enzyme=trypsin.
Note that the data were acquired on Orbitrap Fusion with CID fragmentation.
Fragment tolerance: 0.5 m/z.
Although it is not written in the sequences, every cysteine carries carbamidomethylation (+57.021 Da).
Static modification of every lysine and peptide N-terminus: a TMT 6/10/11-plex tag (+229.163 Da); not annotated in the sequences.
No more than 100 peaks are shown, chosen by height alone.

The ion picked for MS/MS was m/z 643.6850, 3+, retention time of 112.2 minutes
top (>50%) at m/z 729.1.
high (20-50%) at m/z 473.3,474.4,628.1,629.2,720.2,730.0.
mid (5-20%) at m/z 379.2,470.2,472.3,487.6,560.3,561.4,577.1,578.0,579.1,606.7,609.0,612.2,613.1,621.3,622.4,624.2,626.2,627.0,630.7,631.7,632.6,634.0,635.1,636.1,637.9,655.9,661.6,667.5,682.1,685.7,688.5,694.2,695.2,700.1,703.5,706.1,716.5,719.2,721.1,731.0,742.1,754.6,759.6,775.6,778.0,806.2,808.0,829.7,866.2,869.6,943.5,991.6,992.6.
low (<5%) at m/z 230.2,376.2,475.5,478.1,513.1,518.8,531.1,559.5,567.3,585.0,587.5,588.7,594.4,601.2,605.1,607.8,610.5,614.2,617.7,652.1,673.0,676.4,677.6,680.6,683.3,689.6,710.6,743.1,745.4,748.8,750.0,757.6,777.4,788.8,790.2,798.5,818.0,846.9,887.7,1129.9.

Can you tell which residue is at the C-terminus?
It is lysine (K).

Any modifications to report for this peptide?
None.

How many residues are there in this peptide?
13 amino acid residues.

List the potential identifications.
LMLSTSEYSQSPK
Probability correct: 99%

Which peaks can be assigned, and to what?
473.3: y2 | 487.6: b7-H2O++ | 559.5: a3 | 560.3: y3 | 561.4: y3 13C | 587.5: b3 | 621.3: b9++ | 688.5: y4 | 720.2: b11-H2O++ | 775.6: y5 or b5 | 991.6: b7 | 992.6: b7 13C